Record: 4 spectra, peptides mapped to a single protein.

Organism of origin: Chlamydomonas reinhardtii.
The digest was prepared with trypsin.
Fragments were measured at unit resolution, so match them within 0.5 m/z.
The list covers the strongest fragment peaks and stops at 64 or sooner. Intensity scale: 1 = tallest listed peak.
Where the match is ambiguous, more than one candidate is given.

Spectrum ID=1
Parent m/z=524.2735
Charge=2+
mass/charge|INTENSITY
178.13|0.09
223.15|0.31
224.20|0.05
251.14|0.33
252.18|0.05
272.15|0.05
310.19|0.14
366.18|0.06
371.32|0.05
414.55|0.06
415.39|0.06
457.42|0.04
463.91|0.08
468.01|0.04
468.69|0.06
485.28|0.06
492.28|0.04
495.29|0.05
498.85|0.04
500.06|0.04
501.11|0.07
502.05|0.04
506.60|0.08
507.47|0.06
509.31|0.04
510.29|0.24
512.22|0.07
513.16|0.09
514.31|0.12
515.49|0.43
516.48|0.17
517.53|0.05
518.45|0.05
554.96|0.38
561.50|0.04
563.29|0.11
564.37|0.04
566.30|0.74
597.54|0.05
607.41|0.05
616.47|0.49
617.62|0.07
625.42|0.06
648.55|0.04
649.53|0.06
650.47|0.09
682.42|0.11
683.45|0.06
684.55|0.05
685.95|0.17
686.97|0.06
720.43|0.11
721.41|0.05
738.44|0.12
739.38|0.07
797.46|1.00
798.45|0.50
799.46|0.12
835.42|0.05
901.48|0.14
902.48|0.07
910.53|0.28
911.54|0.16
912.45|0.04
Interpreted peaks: {"y2 +YK": 310.19, "y4 +SI": 510.29, "y6 +TA": 682.42, "y7 +D": 797.46, "y8 +I": 910.53, "b2 +HI": 251.14, "b3 +D": 366.18, "b6 +TAS": 625.42, "b7 +I": 738.44, "b8 +Y": 901.48, "y4-18": 492.28, "y5-18": 563.29, "b6-18": 607.41, "b7-18": 720.43, "a2": 223.15, "precursor-18^2+": 515.49, "y6 isotope": 683.45, "b7-18 isotope": 721.41, "b7 isotope": 739.38, "y7 isotope": 798.45, "b8 isotope": 902.48, "y8 isotope": 911.54}
Leading candidate: HIDTASIYK 0.99

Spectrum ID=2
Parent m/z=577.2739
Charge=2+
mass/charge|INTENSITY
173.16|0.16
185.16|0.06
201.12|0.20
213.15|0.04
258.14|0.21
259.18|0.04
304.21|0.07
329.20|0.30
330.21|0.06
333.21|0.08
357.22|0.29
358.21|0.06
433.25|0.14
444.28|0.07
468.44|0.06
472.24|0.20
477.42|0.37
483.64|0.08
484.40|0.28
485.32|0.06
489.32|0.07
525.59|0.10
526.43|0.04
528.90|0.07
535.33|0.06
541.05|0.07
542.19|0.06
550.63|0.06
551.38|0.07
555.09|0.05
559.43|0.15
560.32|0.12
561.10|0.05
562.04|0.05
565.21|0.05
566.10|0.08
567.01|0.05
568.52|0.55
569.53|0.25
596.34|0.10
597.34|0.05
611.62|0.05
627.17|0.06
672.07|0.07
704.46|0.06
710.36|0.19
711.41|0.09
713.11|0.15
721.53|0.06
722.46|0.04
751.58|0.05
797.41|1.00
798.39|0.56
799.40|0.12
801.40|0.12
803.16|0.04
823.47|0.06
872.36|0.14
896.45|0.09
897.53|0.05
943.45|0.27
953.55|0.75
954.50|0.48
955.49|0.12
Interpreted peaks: {"y2 +ER": 304.21, "y3 +E": 433.25, "y4 +Y": 596.34, "y5 +N": 710.36, "y6 +S": 797.41, "y7 +V": 896.45, "y8 +G": 953.55, "y8^2+": 477.42, "b2 +SL": 201.12, "b3 +G": 258.14, "b4 +V": 357.22, "b5 +S": 444.28, "b7 +NY": 721.53, "b7-17": 704.46, "a2": 173.16, "a4": 329.20, "precursor-18^2+": 568.52, "b4 isotope": 358.21, "y5 isotope": 711.41, "y6 isotope": 798.39, "y7 isotope": 897.53, "y8 isotope": 954.50}
Leading candidate: SLGVSNYEER 0.99

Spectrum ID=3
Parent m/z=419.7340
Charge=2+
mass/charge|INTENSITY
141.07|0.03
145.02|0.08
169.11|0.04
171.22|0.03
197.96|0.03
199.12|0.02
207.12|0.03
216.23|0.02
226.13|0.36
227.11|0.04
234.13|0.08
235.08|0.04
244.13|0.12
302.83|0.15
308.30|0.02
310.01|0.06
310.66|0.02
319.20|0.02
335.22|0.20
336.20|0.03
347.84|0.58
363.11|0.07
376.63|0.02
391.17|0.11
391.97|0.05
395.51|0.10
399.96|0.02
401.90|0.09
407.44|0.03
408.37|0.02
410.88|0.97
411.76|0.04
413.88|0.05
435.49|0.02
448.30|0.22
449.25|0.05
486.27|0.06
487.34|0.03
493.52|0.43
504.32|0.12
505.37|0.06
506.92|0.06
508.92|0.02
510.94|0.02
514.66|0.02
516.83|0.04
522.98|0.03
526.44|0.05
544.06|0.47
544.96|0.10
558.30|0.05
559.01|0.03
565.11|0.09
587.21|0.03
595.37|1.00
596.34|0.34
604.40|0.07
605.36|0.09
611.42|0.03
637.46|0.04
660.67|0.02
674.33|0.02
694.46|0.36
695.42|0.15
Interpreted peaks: {"y2 +SK": 234.13, "y3 +T": 335.22, "y4 +L": 448.30, "y5 +F": 595.37, "y6 +V": 694.46, "y6^2+": 347.84, "b2 +GS": 145.02, "b3 +V": 244.13, "b4 +F": 391.17, "b5 +L": 504.32, "b6 +T": 605.36, "b3-18": 226.13, "b5-18": 486.27, "b7-18": 674.33, "precursor-18^2+": 410.88, "y4 isotope": 449.25, "b5-18 isotope": 487.34, "y5 isotope": 596.34, "y6 isotope": 695.42}
Leading candidate: GSVFLTSK 0.99

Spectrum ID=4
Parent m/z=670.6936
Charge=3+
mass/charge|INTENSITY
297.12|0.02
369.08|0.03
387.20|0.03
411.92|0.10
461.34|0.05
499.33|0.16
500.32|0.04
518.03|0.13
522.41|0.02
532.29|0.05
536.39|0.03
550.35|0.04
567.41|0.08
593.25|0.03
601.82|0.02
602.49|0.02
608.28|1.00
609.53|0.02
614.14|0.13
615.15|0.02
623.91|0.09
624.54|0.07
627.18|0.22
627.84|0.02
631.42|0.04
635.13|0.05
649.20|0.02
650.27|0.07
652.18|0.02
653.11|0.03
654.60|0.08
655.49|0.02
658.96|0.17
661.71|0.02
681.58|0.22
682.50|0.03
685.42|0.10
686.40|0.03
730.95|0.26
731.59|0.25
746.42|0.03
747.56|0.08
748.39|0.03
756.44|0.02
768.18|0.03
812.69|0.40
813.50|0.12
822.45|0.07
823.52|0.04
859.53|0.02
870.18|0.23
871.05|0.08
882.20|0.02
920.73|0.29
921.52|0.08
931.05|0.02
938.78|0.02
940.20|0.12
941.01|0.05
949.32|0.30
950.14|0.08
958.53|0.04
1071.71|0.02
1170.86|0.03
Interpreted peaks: {"y5": 499.33, "y6 +W": 685.42, "y7 +H": 822.45, "y7^2+": 411.92, "y8^2+ +V": 461.34, "y9^2+ +L": 518.03, "y10^2+ +V": 567.41, "y11^2+ +L": 623.91, "y12^2+ +D": 681.58, "y13^2+ +V": 730.95, "y14^2+ +Y": 812.69, "y15^2+ +D": 870.18, "y16^2+ +T": 920.73, "y16^3+": 614.14, "y17^2+ +G": 949.32, "b4": 387.20, "b5 +Y": 550.35, "b6 +V": 649.20, "y16-18^3+": 608.28, "y17-18^2+": 940.20, "b5-18": 532.29, "b6-18": 631.42, "b7-18": 746.42, "b9-18": 958.53, "b12-18^2+": 654.60, "b13-18^2+": 747.56, "y5 isotope": 500.32, "y6 isotope": 686.40, "y7 isotope": 823.52}
Leading candidate: LGTDYVDLVLVHWPGVAR 0.99

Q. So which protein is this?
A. NADP-dependent oxidoreductase domain-containing protein (CHLRE_03g201327v5, A0A2K3DZK4).

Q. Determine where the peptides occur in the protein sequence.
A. HIDTASIYK (57-65), GSVFLTSK (82-89), LGTDYVDLVLVHWPGVAR (111-128), SLGVSNYEER (158-167).

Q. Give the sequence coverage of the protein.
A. 45 of its 302 residues (15%).